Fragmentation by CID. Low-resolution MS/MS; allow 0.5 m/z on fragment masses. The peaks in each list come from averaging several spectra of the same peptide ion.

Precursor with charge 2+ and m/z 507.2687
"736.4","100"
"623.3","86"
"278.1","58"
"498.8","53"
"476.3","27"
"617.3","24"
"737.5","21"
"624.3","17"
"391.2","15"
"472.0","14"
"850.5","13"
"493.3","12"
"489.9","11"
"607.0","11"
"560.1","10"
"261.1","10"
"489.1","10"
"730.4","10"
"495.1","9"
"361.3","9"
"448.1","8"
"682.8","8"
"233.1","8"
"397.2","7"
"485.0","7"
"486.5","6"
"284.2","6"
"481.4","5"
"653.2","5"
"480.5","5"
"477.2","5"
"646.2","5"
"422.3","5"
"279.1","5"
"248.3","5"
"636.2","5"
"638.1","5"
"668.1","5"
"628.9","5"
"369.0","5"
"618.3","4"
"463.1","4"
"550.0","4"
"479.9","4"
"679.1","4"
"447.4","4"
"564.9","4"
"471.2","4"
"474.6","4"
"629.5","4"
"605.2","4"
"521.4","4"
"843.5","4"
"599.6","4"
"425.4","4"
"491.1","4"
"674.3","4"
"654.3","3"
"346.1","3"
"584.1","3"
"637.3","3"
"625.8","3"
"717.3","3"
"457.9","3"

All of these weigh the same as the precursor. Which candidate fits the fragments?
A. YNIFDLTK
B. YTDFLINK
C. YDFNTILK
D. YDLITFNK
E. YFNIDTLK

Choice A (YNIFDLTK).

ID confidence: very strong, 99%
Fragment assignments: [(248.3, "y2"), (261.1, "b2-NH3"), (278.1, "b2"), (361.3, "y3"), (391.2, "b3"), (476.3, "y4"), (477.2, "y4+i"), (623.3, "y5"), (624.3, "y5+i"), (636.2, "b5-NH3"), (653.2, "b5"), (736.4, "y6"), (737.5, "y6+i"), (850.5, "y7")]